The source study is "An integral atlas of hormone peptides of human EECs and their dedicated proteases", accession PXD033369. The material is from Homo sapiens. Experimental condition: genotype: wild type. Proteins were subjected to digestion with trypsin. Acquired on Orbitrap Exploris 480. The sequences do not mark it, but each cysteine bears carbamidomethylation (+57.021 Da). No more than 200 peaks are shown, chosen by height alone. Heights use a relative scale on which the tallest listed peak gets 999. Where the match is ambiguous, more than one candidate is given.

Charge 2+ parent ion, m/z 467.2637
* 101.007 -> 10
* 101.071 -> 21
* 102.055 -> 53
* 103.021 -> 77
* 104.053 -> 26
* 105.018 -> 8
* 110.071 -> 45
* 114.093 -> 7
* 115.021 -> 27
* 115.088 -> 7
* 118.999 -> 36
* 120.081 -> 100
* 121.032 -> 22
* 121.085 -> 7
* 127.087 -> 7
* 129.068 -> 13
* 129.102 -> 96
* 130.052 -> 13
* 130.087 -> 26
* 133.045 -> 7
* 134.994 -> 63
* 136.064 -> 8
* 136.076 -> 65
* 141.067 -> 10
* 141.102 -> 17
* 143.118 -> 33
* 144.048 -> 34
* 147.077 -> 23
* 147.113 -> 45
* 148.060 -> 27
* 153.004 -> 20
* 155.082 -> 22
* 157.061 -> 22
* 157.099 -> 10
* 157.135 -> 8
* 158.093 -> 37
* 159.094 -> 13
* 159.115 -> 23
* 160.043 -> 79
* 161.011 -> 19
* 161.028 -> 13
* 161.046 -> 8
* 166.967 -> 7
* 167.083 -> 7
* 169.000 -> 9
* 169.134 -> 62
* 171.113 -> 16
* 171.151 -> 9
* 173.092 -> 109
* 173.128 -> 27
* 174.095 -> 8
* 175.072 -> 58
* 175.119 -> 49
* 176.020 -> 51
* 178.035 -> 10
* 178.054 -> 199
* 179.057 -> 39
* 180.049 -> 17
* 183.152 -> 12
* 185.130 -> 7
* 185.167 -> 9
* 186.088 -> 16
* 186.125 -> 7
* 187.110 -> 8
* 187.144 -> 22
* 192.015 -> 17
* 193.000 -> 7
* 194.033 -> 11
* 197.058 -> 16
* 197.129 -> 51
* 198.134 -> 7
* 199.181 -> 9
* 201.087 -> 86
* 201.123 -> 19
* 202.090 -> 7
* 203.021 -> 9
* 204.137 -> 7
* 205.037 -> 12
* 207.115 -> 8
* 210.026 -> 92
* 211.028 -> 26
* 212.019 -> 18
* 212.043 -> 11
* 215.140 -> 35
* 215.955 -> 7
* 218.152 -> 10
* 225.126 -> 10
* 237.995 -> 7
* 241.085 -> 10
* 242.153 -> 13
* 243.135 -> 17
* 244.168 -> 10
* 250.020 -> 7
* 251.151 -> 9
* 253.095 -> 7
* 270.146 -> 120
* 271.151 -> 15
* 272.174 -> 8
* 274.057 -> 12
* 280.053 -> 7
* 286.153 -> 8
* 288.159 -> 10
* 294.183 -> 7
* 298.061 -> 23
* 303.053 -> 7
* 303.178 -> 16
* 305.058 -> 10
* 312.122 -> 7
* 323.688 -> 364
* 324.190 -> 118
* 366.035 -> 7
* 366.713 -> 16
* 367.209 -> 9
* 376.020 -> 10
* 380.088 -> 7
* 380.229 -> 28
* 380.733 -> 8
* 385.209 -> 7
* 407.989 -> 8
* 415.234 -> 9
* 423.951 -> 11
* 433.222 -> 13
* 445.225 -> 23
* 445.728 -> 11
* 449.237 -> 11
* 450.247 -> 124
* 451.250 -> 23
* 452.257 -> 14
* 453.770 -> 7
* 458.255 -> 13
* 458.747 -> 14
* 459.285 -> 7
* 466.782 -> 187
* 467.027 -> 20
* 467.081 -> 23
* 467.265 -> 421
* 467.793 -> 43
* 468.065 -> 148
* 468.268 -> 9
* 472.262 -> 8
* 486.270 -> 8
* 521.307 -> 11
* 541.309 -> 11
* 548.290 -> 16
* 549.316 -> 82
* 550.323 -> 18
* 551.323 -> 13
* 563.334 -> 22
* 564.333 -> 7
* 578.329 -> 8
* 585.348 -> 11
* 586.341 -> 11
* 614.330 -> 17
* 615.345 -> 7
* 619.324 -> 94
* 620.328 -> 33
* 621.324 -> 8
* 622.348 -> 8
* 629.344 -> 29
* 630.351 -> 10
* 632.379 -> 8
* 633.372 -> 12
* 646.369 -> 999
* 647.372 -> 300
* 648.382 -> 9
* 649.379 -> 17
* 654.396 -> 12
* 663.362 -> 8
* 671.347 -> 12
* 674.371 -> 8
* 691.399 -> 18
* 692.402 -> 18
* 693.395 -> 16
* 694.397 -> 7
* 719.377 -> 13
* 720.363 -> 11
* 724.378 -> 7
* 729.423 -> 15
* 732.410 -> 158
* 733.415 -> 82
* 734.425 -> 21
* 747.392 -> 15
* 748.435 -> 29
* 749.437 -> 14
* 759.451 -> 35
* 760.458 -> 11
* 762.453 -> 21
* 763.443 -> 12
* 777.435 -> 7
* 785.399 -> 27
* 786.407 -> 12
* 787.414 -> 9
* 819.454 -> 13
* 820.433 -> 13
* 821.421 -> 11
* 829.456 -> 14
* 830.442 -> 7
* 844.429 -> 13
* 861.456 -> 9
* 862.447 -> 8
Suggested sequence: SSIPVFQR (0.99)
Modified residues: none
Molecular formula: C42H68N12O12
Explained intensity: 48%
Cleavages seen: 6 of 7
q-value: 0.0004
Observed mass: 932.513 Da
Specificity: one end was not made by the enzyme
Residues whose order the peaks leave open: none
Annotation:
  175.119 y1
  303.178 y2
  450.247 y3
  549.316 y4
  646.369 y5
  323.688 y5²⁺
  759.451 y6
  380.229 y6²⁺
  175.072 b2
  288.159 b3
  385.209 b4
  158.093 y1-NH3
  286.153 y2-NH3
  433.222 y3-NH3
  629.344 y5-NH3
  829.456 y7-NH3
  415.234 y7-NH3²⁺
  157.061 b2-H2O
  270.146 b3-H2O
  147.077 a2
  458.255 parent-H2O²⁺
  458.747 parent-NH3²⁺
  467.265 parent²⁺
  169.134 int(PV-CO)
  173.128 int(SI-CO)
  197.129 int(PV)
  201.123 int(SI)
  101.071 imm Q
  120.081 imm F
  121.085 imm F+i
  198.134 int(PV)+i
  271.151 b3-H2O+i
  324.190 y5²⁺+i
  380.733 y6²⁺+i
  451.250 y3+i
  452.257 y3+2i
  550.323 y4+i
  551.323 y4+2i
  630.351 y5-NH3+i
  647.372 y5+i
  760.458 y6+i